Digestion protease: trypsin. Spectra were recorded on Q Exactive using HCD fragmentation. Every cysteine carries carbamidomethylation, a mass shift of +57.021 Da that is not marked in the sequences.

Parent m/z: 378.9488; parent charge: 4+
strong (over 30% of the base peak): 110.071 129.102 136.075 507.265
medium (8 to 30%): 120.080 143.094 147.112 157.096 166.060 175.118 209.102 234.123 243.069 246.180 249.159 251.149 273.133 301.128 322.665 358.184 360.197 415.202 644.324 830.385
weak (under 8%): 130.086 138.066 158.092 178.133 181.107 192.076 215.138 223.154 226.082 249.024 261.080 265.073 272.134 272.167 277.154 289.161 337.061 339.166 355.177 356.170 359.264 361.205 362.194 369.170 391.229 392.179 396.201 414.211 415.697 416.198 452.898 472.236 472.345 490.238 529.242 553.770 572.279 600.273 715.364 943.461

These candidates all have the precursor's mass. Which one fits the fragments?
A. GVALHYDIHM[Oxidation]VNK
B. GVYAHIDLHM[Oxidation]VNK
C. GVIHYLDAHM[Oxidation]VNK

C: GVIHYLDAHM[Oxidation]VNK. b and y ions matched: 6 for A, 6 for B and 14 for C.

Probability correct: 0.90
Peak identities: a(2) (129.102), immonium H (110.071), y(4) (507.265), immonium Y (136.075), int(IH) (251.149), y(5)²⁺ (322.665), y(10)³⁺ (415.202), int(YL-CO) (249.159), int(AH) (209.102), y(6)²⁺ (358.184), int(HY) (301.128), y(7) (830.385), y(5) (644.324), y(1) (147.112), int(HY-CO) (273.133), b(2) (157.096), int(IH-CO) (223.154), y(9)²⁺ (553.770), y(6) (715.364), y(1)-NH3 (130.086), int(HYLD) (529.242), int(AH-CO) (181.107), y(8)²⁺ (472.236), y(7)²⁺ (415.697), y(4)-NH3 (490.238), int(YL) (277.154), y(11)³⁺ (452.898), y(8) (943.461)